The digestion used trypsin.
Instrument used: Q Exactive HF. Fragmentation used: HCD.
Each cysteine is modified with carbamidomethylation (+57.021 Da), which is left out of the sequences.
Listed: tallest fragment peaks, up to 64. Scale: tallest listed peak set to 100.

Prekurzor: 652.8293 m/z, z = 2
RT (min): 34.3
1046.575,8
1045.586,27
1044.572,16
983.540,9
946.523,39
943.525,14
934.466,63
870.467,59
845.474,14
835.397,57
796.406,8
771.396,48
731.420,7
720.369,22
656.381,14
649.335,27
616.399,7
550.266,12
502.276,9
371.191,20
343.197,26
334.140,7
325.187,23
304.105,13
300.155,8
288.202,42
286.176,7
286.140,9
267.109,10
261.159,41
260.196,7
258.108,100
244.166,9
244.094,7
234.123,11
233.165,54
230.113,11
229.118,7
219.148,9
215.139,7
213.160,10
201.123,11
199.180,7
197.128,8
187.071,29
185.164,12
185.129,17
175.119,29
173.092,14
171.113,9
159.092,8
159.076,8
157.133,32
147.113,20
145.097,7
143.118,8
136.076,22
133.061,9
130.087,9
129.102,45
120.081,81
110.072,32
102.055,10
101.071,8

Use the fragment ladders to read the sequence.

The 2+ precursor ion, m/z 652.8293, has neutral mass 1303.644 Da.

y series | from C-terminus | start H2O + H+ (19.018):
y1 175.119: +156.101 = R
y2 288.202: +113.083 = L/I
y4 550.266: +262.064 = possibly D + M(+15.99), or M + M
y5 649.335: +99.069 = V
y6 720.369: +71.034 = A
y7 835.397: +115.028 = D
y8 934.466: +99.069 = V
Gap between the last y ion and the whole peptide (MH+): 370.19 = a stretch of undetermined residues

Take a proton (1.007) as the start and read the b series from the N-terminus:
b(n) 187.071: +186.064 = possibly W, or A + D, or E + G
b(n) 258.108: +71.037 = A
b(n) 371.191: +113.083 = L/I

Together the steps give [186.064 Da]ALVDAV[262.064 Da]LR, with each open stretch written as its mass. Mass does not tell L from I, so L stands for either.

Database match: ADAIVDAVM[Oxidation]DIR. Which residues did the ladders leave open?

186.064: AD, 186.064 by calculation
262.064: M[Oxidation]D, 262.062 by calculation
The peptide's calculated mass is 1303.644 Da.

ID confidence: 99%
Annotation: 159.076 [a2] | 175.119 [y1] | 187.071 [b2] | 230.113 [a3] | 258.108 [b3] | 286.140 [VDA internal] | 288.202 [y2] | 300.155 [DAI internal] | 343.197 [a4] | 371.191 [b4] | 550.266 [y4] | 649.335 [y5] | 720.369 [y6] | 771.396 [y7-64] | 835.397 [y7] | 870.467 [y8-64] | 934.466 [y8]
Probably mixed in: LFVTNDAATIIK/2 at m/z 653.37, with 147.113 [y1] | 260.196 [y2] | 261.159 [b2] | 616.399 [y6] | 845.474 [y8] | 946.523 [y9] | 1045.586 [y10]